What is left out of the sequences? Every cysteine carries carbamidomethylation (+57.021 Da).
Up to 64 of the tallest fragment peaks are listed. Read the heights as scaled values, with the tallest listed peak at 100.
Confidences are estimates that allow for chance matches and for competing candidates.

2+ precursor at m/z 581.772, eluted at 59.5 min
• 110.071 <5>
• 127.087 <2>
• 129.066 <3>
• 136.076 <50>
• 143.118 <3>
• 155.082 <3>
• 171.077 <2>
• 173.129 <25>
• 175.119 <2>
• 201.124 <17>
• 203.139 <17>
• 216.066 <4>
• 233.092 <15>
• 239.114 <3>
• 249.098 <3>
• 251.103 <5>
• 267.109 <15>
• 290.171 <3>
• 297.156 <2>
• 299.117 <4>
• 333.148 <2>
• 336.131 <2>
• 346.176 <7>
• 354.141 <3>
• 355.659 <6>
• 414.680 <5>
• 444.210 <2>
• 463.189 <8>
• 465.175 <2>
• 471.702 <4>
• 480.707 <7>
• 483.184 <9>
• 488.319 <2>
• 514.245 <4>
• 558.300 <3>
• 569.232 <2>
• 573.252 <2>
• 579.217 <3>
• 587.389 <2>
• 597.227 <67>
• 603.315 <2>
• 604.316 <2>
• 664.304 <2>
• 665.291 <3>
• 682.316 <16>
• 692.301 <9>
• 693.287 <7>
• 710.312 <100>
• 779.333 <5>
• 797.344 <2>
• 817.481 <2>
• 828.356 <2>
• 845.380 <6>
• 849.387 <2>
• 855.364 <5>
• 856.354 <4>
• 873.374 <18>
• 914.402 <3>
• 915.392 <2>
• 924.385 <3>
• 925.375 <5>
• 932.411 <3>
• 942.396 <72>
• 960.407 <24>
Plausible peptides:
- HESENLYSIA	99%
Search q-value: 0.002
Protein: Collagen alpha-2(VI) chain (COL6A2, P12110)
Labelled peaks:
110.071 immonium H
136.076 immonium Y
173.129 int SI-CO
201.124 int SI
203.139 y2
233.092 int YS-H2O
239.114 a2
249.098 b2-H2O
251.103 int YS
267.109 b2
290.171 y3
299.117 b5++
336.131 b3-H2O
354.141 b3
355.659 b6++
444.210 int SENL
465.175 b4-H2O
471.702 b8-H2O++
480.707 b8++
483.184 b4
569.232 a5
579.217 b5-H2O
597.227 b5
682.316 a6
692.301 b6-H2O
693.287 b6-NH3
710.312 b6
845.380 a7
855.364 b7-H2O
856.354 b7-NH3
873.374 b7
932.411 a8
942.396 b8-H2O
960.407 b8

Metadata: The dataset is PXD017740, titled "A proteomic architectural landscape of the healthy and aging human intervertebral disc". Taxon: Homo sapiens. Conditions of this sample: material: intervertebral disc; extract: 4M guanidine hydrochloride extract, tryptic peptides; fraction: high pH reversed-phase fraction 2. Proteins were subjected to digestion with trypsin. For these measurements the instrument was Orbitrap Fusion Lumos and fragmentation was done by HCD.